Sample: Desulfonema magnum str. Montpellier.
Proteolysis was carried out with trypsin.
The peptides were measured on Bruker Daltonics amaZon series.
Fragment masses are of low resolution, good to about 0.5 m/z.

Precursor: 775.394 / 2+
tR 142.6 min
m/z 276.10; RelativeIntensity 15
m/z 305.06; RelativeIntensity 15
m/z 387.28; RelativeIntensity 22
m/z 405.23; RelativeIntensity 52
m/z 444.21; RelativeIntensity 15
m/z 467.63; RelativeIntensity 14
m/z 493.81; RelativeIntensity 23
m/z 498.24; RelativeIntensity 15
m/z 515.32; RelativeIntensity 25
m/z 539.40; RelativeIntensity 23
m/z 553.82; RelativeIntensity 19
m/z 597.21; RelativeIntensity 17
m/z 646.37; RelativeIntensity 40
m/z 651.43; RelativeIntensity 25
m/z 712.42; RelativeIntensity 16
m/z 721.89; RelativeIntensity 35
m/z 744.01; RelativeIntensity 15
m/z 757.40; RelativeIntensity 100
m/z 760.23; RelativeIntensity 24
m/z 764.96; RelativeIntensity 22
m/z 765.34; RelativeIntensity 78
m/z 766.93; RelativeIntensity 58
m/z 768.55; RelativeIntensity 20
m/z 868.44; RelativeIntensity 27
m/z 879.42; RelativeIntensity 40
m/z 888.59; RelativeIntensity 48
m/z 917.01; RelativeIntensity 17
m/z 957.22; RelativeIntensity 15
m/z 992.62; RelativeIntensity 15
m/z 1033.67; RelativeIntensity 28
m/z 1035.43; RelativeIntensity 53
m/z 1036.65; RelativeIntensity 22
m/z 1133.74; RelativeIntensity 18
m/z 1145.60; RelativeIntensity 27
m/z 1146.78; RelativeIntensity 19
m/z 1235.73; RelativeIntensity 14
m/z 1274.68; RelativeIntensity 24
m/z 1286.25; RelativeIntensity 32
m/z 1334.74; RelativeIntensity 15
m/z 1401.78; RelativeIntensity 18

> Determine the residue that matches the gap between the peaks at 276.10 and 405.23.
The gap comes to 129.13. The residue that fits is glutamate (E), residue mass 129.04.

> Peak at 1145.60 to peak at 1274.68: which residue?
The match is glutamate (E): gap 129.08, residue mass 129.04.

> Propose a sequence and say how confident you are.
{"TNVEAFIEQLEEK": 0.99}

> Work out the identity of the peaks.
276.10 y(2) | 405.23 y(3) | 646.37 y(5) | 888.59 y(7) | 1035.43 y(8) | 553.82 y(9)(2+) | 1235.73 y(10) | 1334.74 y(11) | 444.21 b(4) | 515.32 b(5) | 1145.60 b(10) | 1274.68 b(11) | 387.28 y(3)-H2O | 498.24 b(5)-NH3 | 757.40 b(7)-H2O | 1146.78 b(10) isotope

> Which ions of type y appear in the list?
y2, y3, y5, y7, y8, y9, y10 and y11.

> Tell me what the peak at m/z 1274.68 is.
Identity of m/z 1274.68: b(11) - the first 11 residues (TNVEAFIEQLE), charge 1+.

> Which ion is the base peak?
Ion b(7)-H2O is the peak at m/z 757.40: the first 7 residues (TNVEAFI), charge 1+ after loss of water.